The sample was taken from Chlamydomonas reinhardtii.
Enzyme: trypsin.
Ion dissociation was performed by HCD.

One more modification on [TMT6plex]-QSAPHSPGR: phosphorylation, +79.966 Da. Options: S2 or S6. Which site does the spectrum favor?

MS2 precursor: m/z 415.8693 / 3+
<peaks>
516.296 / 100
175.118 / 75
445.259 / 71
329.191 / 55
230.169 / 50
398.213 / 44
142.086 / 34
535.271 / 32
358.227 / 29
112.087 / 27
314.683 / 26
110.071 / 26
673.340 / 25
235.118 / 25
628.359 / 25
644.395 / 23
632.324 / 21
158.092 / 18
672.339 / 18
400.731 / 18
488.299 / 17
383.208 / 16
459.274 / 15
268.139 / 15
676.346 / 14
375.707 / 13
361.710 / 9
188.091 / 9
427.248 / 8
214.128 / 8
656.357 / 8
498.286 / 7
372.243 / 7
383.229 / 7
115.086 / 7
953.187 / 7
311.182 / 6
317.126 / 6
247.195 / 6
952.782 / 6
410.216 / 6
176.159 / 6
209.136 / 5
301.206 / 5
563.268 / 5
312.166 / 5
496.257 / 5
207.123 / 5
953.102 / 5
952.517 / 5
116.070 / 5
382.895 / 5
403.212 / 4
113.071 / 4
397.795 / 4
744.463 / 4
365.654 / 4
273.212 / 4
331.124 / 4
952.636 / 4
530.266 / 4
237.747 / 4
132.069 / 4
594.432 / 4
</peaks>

The site turns out to be S6: [TMT6plex]-QSAPHS[Phospho]PGR. There is a fit between b5++ at 375.707, b2 at 445.259 and b3 at 516.296 and S6, and none between b5++ at 375.707, b2 at 445.259 and b3 at 516.296 and S2.

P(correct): 0.99
Peaks accounted for:
- y1, 175.118
- y3, 329.191
- y5++, 317.126
- y6++, 365.654
- b1, 358.227
- b2, 445.259
- b3, 516.296
- b5++, 375.707
- y1-NH3, 158.092
- y2-H2O, 214.128
- y3-H2O, 311.182
- y3-NH3, 312.166
- y4-H3PO4, 398.213
- y5-H3PO4, 535.271
- y5-H3PO4++, 268.139
- y6-H3PO4, 632.324
- b2-H2O, 427.248
- b3-H2O, 498.286
- b6-H3PO4++, 410.216
- a3, 488.299
- prec-H3PO4+++, 383.208
- PH-CO internal, 207.123
- PH internal, 235.118
- imm(H), 110.071
- imm(R-NH3), 112.087
- whole tag, 230.169